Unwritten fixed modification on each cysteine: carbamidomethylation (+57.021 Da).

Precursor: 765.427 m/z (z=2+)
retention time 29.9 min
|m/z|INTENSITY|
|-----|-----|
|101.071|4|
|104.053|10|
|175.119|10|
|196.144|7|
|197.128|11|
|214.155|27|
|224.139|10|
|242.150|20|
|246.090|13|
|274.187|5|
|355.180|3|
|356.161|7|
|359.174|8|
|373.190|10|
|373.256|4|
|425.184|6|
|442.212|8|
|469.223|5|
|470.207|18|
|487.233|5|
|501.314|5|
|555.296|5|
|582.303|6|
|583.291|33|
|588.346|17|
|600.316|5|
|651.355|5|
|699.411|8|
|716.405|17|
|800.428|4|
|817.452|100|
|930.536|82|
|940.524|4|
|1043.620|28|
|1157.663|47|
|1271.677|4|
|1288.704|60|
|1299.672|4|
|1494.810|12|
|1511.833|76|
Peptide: QLMNLITQSQVVR
ID confidence: 99%
Elemental formula: C65H116N20O20S; Theoretical neutral mass: 1528.8395 Da; Source protein: CBS domain containing protein (ACA1_382260, L8GVX6); Organism: Acanthamoeba castellanii; Measured neutral mass: 1528.839 Da; Order taken from the database: Q1-L2
Marked peaks: [(817.45, "y7+"), (930.54, "y8+"), (1288.70, "y11+"), (1157.66, "y10+"), (583.29, "b5-NH3+"), (1043.62, "y9+"), (214.16, "a2+"), (242.15, "b2+"), (470.21, "b4-NH3+"), (716.41, "y6+"), (588.35, "y5+"), (246.09, "MN internal"), (104.05, "immonium M"), (175.12, "y1+"), (373.19, "b3+"), (224.14, "b2-H2O+"), (359.17, "LMN internal"), (356.16, "b3-NH3+"), (582.30, "b5-H2O+"), (469.22, "b4-H2O+"), (600.32, "b5+"), (274.19, "y2+"), (487.23, "b4+"), (501.31, "y4+"), (1271.68, "y11-NH3+"), (101.07, "a1+"), (373.26, "y3+"), (800.43, "y7-NH3+"), (355.18, "b3-H2O+")]

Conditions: The origin of the sample is Acanthamoeba castellanii str. Neff. Proteomic identification of cyst wall proteins of Acanthamoeba castellanii from purified mature cyst walls. Biological replicates were digested in solution or in gel with trypsin or chymotrypsin and analysed by LC-MS/MS to identify lectin families. Experimental condition: strain: Neff; material: purified mature cyst walls. Digestion protease: trypsin.